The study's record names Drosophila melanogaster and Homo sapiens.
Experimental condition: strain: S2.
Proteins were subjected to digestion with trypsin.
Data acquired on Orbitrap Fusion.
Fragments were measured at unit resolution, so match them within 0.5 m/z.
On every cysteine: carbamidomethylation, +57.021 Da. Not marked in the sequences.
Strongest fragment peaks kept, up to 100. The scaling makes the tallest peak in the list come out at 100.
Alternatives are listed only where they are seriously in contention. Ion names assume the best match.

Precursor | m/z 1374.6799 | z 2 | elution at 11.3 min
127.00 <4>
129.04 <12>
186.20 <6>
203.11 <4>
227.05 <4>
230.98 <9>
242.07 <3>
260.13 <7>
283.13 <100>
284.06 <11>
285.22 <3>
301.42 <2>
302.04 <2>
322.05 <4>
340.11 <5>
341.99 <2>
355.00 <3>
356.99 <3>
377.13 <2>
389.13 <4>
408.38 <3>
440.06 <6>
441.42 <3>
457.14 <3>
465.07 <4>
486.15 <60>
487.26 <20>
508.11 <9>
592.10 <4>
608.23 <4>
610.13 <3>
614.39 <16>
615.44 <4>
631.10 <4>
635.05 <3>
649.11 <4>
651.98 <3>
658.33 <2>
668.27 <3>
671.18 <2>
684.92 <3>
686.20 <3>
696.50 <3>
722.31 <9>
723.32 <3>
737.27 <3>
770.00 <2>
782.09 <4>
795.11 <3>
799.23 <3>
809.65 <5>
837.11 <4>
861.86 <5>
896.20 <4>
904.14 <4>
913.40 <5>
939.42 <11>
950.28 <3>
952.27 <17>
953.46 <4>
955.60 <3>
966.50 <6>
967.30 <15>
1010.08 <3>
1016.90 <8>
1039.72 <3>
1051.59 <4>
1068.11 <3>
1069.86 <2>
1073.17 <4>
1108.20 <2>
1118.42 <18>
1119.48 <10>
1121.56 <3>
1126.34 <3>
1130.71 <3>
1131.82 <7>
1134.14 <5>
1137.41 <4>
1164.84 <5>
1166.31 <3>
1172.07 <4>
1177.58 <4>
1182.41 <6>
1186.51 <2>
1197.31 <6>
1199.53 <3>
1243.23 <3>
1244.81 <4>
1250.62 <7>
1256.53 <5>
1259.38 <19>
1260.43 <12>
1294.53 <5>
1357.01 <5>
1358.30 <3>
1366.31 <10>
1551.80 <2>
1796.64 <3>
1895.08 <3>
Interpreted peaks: {"y2": 260.13, "y3": 389.13, "y4": 486.15, "y5": 614.39, "y7": 799.23, "y8": 913.40, "y15": 1551.80, "y18": 1796.64, "y23++": 1118.42, "y26++": 1259.38, "b2": 230.98, "b6": 610.13, "b10": 952.27, "b12": 1126.34, "b13": 1197.31, "b14": 1294.53, "y1-H2O": 129.04, "y2-H2O": 242.07, "y6-NH3": 668.27, "y10-H2O": 1137.41, "b6-H2O": 592.10, "b7-H2O": 649.11, "a2": 203.11, "a4": 356.99, "y4 isotope": 487.26, "y5 isotope": 615.44, "b10 isotope": 953.46}
Shortlist:
  TEPGKPGAVDSSAPAGGNQNNNAKPEIK, probability 0.99
Elemental formula: C114H186N36O43
Bonds covered: 13 of 27
Taxon: Drosophila melanogaster
Measured neutral mass: 2747.345 Da